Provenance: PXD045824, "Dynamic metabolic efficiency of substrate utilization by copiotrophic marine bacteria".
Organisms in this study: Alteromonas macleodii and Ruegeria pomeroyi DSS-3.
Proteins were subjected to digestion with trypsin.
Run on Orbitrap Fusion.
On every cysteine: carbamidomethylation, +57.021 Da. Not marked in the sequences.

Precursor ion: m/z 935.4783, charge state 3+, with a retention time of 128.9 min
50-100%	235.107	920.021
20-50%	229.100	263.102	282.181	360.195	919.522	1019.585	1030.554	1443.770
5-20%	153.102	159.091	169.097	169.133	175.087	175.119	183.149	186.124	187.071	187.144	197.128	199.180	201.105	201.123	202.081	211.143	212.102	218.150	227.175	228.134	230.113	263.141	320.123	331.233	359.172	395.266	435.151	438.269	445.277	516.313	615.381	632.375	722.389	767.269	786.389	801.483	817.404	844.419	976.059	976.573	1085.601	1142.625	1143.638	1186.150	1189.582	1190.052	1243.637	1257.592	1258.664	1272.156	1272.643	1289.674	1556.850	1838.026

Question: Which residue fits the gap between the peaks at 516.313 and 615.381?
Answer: The two peaks differ by 99.068; this matches valine (V), residue mass 99.068.

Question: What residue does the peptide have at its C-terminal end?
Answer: K (lysine).

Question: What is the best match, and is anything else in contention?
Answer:
1) DFGDSNMSLPLALGKDIGGDSVVANLAK 0.99

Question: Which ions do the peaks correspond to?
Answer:
ion	m/z
y2	218.150
y3	331.233
y4	445.277
y5	516.313
y6	615.381
y8	801.483
y11	1030.554
y12	1143.638
y13	1258.664
y15	1443.770
y15(2+)	722.389
y16	1556.850
y19	1838.026
y19(2+)	919.522
y20(2+)	976.059
y21(2+)	1019.585
b2	263.102
b3	320.123
b4	435.151
b7	767.269
y2-17	201.123
a2	235.107
internal LP-28	183.149
internal GK	186.124
internal SN	202.081
internal LP	211.143
internal NL	228.134
internal PLA	282.181
internal LPLA	395.266
y19(2+) iso1	920.021

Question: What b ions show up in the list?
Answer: b2, b3, b4 and b7.

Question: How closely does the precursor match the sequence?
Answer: By calculation the m/z is 935.4760, which means an error of +2.4 ppm.

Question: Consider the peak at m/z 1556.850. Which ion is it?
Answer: The peak at m/z 1556.850 belongs to y16, i.e. the last 16 residues (LGKDIGGDSVVANLAK), charge 1+.